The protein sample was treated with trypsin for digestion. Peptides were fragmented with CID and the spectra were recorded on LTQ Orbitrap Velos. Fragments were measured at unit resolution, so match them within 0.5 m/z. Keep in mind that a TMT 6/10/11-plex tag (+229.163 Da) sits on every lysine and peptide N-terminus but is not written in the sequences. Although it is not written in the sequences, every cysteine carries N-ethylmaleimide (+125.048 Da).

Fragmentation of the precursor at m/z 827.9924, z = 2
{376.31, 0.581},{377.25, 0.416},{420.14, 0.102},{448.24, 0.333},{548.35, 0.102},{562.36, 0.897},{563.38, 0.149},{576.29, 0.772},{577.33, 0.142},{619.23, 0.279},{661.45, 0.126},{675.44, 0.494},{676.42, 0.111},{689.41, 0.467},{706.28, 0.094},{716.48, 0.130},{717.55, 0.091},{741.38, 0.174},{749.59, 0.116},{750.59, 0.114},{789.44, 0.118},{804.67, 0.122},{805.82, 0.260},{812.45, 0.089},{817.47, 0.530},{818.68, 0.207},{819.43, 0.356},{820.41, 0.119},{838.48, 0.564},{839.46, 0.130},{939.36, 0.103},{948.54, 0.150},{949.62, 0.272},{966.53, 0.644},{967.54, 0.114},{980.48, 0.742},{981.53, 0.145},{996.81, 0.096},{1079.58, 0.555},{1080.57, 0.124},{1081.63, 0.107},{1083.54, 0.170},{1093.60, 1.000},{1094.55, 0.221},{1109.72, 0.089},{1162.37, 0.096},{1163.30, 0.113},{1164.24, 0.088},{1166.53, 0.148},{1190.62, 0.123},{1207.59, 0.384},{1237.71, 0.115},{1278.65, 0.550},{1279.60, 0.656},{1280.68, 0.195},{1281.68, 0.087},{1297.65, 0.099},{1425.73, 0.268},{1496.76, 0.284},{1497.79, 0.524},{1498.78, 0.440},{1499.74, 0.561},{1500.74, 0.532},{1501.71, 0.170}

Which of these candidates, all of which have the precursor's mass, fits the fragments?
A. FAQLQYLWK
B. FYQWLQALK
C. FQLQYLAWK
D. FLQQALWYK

Option A.

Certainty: 0.99
Labelled peaks: y1 376.31, a2 or y4²⁺ 420.14, b2 448.24, a3 548.35, y2 562.36, y2+i 563.38, b3 576.29, b3+i 577.33, y3 675.44, y3+i 676.42, b4 689.41, a5 789.44, b5 817.47, precursor-H2O²⁺ 819.43, y4 838.48, y4+i 839.46, y5-H2O 948.54, y5 966.53, y5+i 967.54, b6 980.48, b6+i 981.53, y6 1079.58, y6+i 1080.57, b7 1093.60, b7+i 1094.55, y7-NH3 1190.62, y7 1207.59, y8 1278.65, b8 1279.60, b8+i 1280.68